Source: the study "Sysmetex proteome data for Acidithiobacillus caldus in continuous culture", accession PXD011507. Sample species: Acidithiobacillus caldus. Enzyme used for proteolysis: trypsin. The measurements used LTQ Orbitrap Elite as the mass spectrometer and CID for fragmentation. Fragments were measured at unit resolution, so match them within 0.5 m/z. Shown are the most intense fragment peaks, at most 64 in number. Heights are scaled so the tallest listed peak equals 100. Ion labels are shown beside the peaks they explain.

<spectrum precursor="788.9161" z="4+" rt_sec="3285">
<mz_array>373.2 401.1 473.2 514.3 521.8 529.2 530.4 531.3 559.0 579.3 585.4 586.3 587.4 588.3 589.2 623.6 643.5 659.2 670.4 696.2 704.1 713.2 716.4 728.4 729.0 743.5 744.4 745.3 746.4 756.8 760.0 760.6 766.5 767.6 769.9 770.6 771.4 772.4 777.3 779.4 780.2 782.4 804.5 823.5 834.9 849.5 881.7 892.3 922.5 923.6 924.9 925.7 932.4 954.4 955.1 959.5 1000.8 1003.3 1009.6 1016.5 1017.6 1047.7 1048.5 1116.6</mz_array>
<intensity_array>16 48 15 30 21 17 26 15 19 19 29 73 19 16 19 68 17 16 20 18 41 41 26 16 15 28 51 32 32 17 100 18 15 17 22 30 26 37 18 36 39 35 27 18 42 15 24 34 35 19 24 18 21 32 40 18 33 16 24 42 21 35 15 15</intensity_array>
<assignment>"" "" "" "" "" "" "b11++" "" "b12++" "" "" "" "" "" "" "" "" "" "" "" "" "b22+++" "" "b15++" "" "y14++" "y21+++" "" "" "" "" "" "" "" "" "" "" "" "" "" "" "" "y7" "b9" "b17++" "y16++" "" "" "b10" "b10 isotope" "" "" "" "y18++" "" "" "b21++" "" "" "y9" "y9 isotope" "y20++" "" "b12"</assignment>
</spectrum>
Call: RLGAPAGTVVHGEPLPDFGGAHPDPNLVYAK (prob. 99%)
Theoretical neutral mass: 3151.6203 Da
Precursor mass error: +4.7 ppm
Residues whose order the peaks leave open: R1-V9, P14-L15, P16-D17, F18-A21, P23-D24, P25-K31